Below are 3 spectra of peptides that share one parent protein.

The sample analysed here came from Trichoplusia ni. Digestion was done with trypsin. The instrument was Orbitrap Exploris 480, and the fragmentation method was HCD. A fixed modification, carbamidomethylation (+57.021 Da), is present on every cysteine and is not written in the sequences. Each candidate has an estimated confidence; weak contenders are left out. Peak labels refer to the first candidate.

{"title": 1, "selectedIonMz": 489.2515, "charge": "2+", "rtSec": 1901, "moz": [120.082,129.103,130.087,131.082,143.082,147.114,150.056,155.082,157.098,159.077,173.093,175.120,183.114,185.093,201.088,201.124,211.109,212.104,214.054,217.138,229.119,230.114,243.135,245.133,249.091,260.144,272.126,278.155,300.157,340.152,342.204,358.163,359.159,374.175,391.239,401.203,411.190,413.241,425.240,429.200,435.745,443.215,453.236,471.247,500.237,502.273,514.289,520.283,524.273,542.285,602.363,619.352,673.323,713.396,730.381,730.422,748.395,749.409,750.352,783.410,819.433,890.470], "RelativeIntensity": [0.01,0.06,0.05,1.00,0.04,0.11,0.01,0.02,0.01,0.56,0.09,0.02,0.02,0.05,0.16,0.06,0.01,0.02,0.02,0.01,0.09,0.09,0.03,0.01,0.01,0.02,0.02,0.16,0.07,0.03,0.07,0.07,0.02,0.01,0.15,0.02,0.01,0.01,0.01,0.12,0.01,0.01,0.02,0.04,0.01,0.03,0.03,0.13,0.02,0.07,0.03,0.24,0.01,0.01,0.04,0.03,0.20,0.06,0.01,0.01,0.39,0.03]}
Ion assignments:
147.114 → y1 +K
278.155 → y2 +M
391.239 → y3 +L
520.283 → y4 +E
619.352 → y5 +V
748.395 → y6 +E
819.433 → y7 +A
890.470 → y8 +A
159.077 → b2 +SA
230.114 → b3 +A
359.159 → b4 +E
129.103 → y1-H2O
130.087 → y1-NH3
260.144 → y2-H2O
502.273 → y4-H2O
730.381 → y6-H2O
212.104 → b3-H2O
131.082 → a2
143.082 → int. AA
173.093 → int. AE-CO
201.088 → int. AE
201.124 → int. EV-CO
211.109 → int. EV-H2O
217.138 → int. LM-CO
229.119 → int. EV
243.135 → int. EL
245.133 → int. LM
272.126 → int. AAE
300.157 → int. AEV
340.152 → int. EVE-H2O
342.204 → int. VEL
358.163 → int. EVE
374.175 → int. ELM
429.200 → int. AEVE
471.247 → int. EVEL
Rank 1: SAAEVELMK (firm, 99%)

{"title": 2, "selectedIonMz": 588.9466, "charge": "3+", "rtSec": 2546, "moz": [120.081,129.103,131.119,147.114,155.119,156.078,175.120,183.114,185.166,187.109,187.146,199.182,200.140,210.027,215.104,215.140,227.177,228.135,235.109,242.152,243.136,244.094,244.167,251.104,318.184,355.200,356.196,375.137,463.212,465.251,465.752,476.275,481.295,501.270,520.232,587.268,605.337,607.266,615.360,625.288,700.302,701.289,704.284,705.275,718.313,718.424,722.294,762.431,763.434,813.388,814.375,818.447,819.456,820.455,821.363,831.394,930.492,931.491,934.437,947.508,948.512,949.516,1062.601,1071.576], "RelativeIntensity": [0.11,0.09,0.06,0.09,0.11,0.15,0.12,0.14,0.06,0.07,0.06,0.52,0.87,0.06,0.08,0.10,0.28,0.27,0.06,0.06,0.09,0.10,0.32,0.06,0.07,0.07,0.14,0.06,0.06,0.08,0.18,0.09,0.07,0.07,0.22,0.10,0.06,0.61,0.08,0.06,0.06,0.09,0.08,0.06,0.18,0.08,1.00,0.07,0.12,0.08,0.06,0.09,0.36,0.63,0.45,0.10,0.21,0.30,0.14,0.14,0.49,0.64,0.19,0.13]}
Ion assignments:
175.120 → y1 +R
463.212 → y3 +CQ
520.232 → y4 +G
607.266 → y5 +S
722.294 → y6 +D
821.363 → y7 +V
215.140 → b2 +LT
587.268 → b5 +ENE
718.313 → b6 +M
831.394 → b7 +L
704.284 → y6-H2O
700.302 → b6-H2O
701.289 → b6-NH3
813.388 → b7-H2O
814.375 → b7-NH3
187.146 → a2
375.137 → int. NEM
Rank 1: LTENEMLLVDSGCQR (firm, 99%)

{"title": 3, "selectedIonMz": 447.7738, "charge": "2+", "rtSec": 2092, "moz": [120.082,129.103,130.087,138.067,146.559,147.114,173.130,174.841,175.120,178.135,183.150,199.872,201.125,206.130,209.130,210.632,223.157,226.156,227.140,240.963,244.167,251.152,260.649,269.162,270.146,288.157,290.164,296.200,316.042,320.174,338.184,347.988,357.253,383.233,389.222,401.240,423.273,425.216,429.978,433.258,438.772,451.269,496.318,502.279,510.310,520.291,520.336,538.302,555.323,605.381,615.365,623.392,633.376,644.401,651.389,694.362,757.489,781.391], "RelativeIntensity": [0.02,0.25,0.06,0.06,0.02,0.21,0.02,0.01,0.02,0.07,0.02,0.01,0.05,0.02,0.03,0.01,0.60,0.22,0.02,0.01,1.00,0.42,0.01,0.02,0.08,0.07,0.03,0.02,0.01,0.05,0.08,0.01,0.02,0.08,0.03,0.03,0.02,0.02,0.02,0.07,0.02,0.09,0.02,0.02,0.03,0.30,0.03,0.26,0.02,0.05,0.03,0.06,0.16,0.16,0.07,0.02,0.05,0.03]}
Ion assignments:
147.114 → y1 +K
244.167 → y2 +P
357.253 → y3 +I
644.401 → y6 +SLS
757.489 → y7 +I
251.152 → b2 +HI
338.184 → b3 +S
451.269 → b4 +L
538.302 → b5 +S
651.389 → b6 +I
129.103 → y1-H2O
130.087 → y1-NH3
226.156 → y2-H2O
227.140 → y2-NH3
320.174 → b3-H2O
433.258 → b4-H2O
520.291 → b5-H2O
260.649 → b5-H2O^2
633.376 → b6-H2O
223.157 → a2
423.273 → a4
510.310 → a5
623.392 → a6
438.772 → parent-H2O^2
173.130 → int. IS-CO
201.125 → int. IS
270.146 → int. SLS-H2O
288.157 → int. SLS
401.240 → int. ISLS
Rank 1: HISLSIPK (firm, 99%)

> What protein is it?
Xaa-Pro aminopeptidase 3 (LOC113494580, A0A7E5VKQ5).

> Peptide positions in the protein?
HISLSIPK (40-47), SAAEVELMK (245-253), LTENEMLLVDSGCQR (319-333).

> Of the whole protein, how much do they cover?
In residues: 32 of 507, or 6%.